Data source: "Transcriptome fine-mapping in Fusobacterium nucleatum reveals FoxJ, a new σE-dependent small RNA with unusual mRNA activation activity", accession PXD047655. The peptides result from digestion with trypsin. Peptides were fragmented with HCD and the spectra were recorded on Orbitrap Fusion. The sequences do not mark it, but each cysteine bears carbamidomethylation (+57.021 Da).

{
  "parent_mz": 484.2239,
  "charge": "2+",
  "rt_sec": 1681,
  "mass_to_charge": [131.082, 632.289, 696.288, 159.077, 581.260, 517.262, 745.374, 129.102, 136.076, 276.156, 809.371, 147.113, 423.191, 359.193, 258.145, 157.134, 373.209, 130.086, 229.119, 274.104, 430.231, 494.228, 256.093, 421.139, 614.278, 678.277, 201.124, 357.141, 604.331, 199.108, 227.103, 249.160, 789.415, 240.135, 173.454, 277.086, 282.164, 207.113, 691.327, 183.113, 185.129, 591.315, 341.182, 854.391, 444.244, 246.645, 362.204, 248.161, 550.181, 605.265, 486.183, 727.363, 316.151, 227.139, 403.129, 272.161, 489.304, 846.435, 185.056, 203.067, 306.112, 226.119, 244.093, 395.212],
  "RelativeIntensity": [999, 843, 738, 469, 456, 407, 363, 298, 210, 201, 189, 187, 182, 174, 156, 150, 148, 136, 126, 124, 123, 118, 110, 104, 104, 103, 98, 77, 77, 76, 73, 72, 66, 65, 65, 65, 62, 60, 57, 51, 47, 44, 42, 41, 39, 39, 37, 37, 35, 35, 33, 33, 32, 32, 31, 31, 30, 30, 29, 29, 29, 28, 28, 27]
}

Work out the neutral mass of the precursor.
Neutral mass = 2 × (m/z − 1.00728) = 966.433 Da.

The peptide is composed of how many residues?
Its length is 9 residues.

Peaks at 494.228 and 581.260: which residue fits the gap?
Gap: 87.032 | Match: serine (S) | Residue mass: 87.032

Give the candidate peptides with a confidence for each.
SAIDSAM(+15.99)EK
Confidence: 99%

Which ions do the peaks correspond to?
y1+ (147.113), y2+ (276.156), y3+ (423.191), y4+ (494.228), y5+ (581.260), y6+ (696.288), y7+ (809.371), b2+ (159.077), b3+ (272.161), y1-H2O+ (129.102), y1-NH3+ (130.086), y2-H2O+ (258.145), y3-CH4SO+ (359.193), y4-CH4SO+ (430.231), y5-CH4SO+ (517.262), y6-CH4SO+ (632.289), y6-H2O+ (678.277), y7-CH4SO+ (745.374), a2+ (131.082), internal AI-CO (157.134), internal DS-H2O (185.056), internal AI (185.129), internal ID-CO (201.124), internal DS (203.067), internal ID (229.119), internal DSA-H2O (256.093), internal DSA (274.104), internal M(+15.99)E (277.086), internal SAM(+15.99) (306.112), internal IDS (316.151), internal DSAM(+15.99) (421.139)

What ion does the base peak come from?
m/z 131.082 is a2+: the first 2 residues (SA), charge 1+, minus CO.